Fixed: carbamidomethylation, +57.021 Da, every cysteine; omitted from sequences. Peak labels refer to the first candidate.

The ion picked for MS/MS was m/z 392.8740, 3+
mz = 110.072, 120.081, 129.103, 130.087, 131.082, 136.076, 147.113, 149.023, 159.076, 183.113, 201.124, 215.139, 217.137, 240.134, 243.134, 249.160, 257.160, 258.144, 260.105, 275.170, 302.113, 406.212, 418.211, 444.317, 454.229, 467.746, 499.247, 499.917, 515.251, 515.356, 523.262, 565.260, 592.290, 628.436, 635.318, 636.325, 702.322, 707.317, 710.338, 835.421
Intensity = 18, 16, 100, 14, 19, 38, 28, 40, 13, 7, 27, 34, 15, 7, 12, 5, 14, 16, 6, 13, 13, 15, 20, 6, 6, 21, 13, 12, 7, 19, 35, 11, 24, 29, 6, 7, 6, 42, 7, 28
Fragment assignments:
* 147.113 = y1 +K
* 275.170 = y2 +Q
* 406.212 = y3 +M
* 592.290 = y4 +W
* 707.317 = y5 +D
* 835.421 = y6 +K
* 418.211 = y6++
* 467.746 = y7++ +V
* 243.134 = b2 +LE
* 129.103 = y1-H2O
* 130.087 = y1-NH3
* 257.160 = y2-H2O
* 258.144 = y2-NH3
* 523.262 = y8-H2O++
* 215.139 = a2
Call: LEVKDWMQK
Assignment confidence: 0.99
Elemental formula: C53H85N13O15S
Explained intensity: 54%
Bonds covered: 7 of 8
Taxon: Homo sapiens

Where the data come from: The biological source of the sample is Homo sapiens. Fragment ions were generated by HCD.